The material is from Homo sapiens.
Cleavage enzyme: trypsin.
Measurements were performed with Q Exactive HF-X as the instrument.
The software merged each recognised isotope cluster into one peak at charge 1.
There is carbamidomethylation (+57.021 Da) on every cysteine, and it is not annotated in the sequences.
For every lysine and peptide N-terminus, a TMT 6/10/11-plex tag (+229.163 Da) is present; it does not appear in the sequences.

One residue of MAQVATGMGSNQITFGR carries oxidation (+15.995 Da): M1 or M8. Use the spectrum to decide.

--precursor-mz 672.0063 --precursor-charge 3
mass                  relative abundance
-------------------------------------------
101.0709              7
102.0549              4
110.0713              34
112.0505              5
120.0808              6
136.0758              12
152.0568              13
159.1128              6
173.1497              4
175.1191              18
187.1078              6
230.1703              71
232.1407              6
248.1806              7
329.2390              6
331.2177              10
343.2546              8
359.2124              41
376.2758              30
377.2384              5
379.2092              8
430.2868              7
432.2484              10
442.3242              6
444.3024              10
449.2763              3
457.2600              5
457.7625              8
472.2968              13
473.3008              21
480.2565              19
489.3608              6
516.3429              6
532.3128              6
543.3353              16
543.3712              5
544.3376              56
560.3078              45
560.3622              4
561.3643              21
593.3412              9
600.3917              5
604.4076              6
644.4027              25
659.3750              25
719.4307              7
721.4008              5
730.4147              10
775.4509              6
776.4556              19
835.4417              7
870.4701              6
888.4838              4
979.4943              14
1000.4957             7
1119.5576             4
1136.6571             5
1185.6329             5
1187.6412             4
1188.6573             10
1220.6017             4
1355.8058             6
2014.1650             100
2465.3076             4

Modification site M8, peptide MAQVATGM[Oxidation]GSNQITFGR. The fragment evidence, b3 at 560.3078, b4 at 659.3750 and b5 at 730.4147, agrees with M8 but not with M1.

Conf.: firm
Fragment annotation: imm(Q) (101.0709); imm(F) (120.0808); y1 (175.1191); cleaved tag (230.1703); y2 (232.1407); y3 (379.2092); b2 (432.2484); y4 (480.2565); a3 (532.3128); b3 (560.3078); y5 (593.3412); b4 (659.3750); y6 (721.4008); b5 (730.4147); y7 (835.4417); b7-H2O (870.4701); b7 (888.4838); y9 (979.4943); y11-CH4SO (1119.5576); y12-CH4SO (1220.6017)